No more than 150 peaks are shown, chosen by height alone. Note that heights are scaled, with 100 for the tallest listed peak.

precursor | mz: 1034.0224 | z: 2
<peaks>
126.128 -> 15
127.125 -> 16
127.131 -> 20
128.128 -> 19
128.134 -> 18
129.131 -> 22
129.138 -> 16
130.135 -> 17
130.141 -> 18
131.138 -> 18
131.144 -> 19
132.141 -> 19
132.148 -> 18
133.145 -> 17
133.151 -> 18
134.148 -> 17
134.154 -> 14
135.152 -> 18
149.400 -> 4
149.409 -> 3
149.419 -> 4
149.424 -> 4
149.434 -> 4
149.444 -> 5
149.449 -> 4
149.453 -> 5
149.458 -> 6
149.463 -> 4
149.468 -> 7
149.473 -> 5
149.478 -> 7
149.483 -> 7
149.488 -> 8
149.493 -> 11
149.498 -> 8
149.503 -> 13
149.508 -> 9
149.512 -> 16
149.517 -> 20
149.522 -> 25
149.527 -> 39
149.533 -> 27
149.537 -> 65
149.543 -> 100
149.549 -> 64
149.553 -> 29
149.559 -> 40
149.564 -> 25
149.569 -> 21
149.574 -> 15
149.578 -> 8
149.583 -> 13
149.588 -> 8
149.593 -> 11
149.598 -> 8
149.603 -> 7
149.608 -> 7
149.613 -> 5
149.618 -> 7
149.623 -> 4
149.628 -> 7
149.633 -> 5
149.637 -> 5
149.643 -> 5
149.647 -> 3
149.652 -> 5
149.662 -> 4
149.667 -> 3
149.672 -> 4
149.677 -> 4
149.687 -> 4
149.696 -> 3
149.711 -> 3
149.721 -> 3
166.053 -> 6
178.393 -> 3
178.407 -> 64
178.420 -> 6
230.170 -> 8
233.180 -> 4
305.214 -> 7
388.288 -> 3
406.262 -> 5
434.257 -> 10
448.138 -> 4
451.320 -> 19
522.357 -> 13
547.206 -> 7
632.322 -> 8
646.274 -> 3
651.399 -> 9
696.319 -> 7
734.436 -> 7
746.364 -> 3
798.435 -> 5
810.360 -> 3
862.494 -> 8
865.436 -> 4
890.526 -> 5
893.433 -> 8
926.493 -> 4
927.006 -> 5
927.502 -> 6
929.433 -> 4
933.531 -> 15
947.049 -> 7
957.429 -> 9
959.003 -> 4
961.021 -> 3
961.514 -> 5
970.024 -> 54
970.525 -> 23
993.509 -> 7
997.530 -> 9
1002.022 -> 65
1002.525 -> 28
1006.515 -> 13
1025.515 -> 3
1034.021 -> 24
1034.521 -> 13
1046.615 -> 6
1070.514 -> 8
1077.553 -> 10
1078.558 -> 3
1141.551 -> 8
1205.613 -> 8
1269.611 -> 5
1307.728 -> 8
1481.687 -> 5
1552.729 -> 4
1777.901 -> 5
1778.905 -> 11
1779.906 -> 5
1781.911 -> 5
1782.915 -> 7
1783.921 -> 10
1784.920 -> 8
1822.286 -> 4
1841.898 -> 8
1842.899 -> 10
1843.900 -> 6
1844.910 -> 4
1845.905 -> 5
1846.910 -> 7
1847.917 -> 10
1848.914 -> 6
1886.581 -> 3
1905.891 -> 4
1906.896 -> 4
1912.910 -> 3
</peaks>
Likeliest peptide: [TMTpro]-EM[Oxidation]DNFLAQM[Oxidation]EAK[TMTpro] 90%
Calculated mass: 2066.0310 Da
Precursor mass error: -0.3 ppm
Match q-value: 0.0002
From protein: DnaJ homolog subfamily C member 9 (DNAJC9, Q8WXX5)
Location: 230-241
Taxon: Homo sapiens
Observed mass: 2066.030 Da
Order not fixed by the main ion series: M2-D3
Peak labels: tag reporter (126.13), tag reporter (127.13), tag reporter (127.13), tag reporter (128.13), tag reporter (128.13), tag reporter (129.13), tag reporter (129.14), tag reporter (130.14), tag reporter (130.14), tag reporter (131.14), tag reporter (131.14), tag reporter (132.14), tag reporter (132.15), tag reporter (133.15), tag reporter (133.15), tag reporter (134.15), tag reporter (134.15), tag reporter (135.15), cleaved tag (305.21), a1 (406.26), b1 (434.26), y1 (451.32), y2 (522.36), b3-CH4SO (632.32), y3 (651.40), b3 (696.32), y4-CH4SO (734.44), b4-CH4SO (746.36), y4 (798.44), b4 (810.36), y5-CH4SO (862.49), b5-CH4SO (893.43), y5 (926.49), a5 (929.43), y6-CH4SO (933.53), b5 (957.43), y6 (997.53), prec-CH4SO^2 (1002.02), prec-CH4SO^2+i (1002.53), b6-CH4SO (1006.52), prec-NH3^2 (1025.52), prec^2 (1034.02), prec^2+i (1034.52), y7-CH4SO (1046.62), b6 (1070.51), b7-CH4SO (1077.55), b7-CH4SO+i (1078.56), b7 (1141.55), b8-CH4SO (1205.61), b8 (1269.61), y9-CH4SO (1307.73), b10-CH4SO (1481.69), b11-CH4SO (1552.73)

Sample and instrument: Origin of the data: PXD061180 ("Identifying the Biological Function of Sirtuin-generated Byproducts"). Organism of origin: Homo sapiens. The sample: strain: HCT116; material: cell lysate; extract: soluble fraction after 48-58 °C heat gradient; multiplexed treatments: water control, O-acetyl-ADP-ribose, ADP-ribose, nicotinamide, NAD, AMP (1 mM each). The proteins were cleaved with trypsin. Mass spectrometer Orbitrap Fusion Lumos, fragmentation HCD.